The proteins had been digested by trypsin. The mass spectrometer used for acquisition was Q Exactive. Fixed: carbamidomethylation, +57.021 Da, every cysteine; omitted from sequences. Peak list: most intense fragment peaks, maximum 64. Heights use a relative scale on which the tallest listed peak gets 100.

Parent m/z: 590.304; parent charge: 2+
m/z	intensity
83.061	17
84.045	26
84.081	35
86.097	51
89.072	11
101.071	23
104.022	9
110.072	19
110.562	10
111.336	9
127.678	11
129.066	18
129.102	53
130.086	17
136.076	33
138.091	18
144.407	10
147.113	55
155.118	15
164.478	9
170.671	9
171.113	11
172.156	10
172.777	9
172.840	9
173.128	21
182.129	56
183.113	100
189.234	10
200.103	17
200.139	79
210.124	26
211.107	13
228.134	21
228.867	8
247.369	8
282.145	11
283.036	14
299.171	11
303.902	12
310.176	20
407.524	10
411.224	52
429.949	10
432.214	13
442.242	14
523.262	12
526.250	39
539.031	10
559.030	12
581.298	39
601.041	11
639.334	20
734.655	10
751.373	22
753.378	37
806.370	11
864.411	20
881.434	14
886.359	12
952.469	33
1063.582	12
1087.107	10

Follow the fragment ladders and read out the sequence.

Precursor at m/z 590.304 and 2+, hence neutral mass 1178.593 Da.

y ladder, read from the C-terminal end, beginning with water plus a proton (19.018):
y1 147.113: +128.095 = K
y2 310.176: +163.063 = Y
y3 411.224: +101.048 = T
y4 526.250: +115.026 = D
y5 639.334: +113.084 = L/I
y6 753.378: +114.044 = N
y7 881.434: +128.056 = Q
y8 952.469: +71.035 = A
The whole peptide (MH+) lies 227.13 above the last y ion, matching a mass that would fit A + R, or L/I + N, or Q + V

b ladder as read from the N-terminus, with a proton (1.007) as the base:
b2 228.134: +227.127 = a mass that would fit A + R, or L/I + N, or Q + V
b3 299.171: +71.037 = A

Together the steps give [gap 227.127]AQNLDTYK, with each open stretch written as its mass. Mass does not tell L from I, so L stands for either.

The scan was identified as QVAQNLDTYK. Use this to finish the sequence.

Gap 227.127 -> QV (227.127)
Calculated mass 1178.593 Da; observed 1178.593 Da.

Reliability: 99%
Fragment matches: 84.05 [Q-NH3 immonium] | 84.08 [K-NH3 immonium] | 86.10 [L/I immonium] | 101.07 [a(1)] | 129.10 [y(1)-H2O] | 130.09 [y(1)-NH3] | 136.08 [Y immonium] | 147.11 [y(1)] | 171.11 [int VA] | 200.10 [int AQ] | 200.14 [a(2)] | 210.12 [b(2)-H2O] | 211.11 [b(2)-NH3] | 228.13 [b(2)] | 282.15 [b(3)-NH3] | 299.17 [b(3)] | 310.18 [y(2)] | 411.22 [y(3)] | 432.21 [y(7)-H2O++] | 523.26 [b(5)-H2O] | 526.25 [y(4)] | 581.30 [precursor-H2O++] | 639.33 [y(5)] | 751.37 [b(7)-H2O] | 753.38 [y(6)] | 864.41 [y(7)-NH3] | 881.43 [y(7)] | 952.47 [y(8)]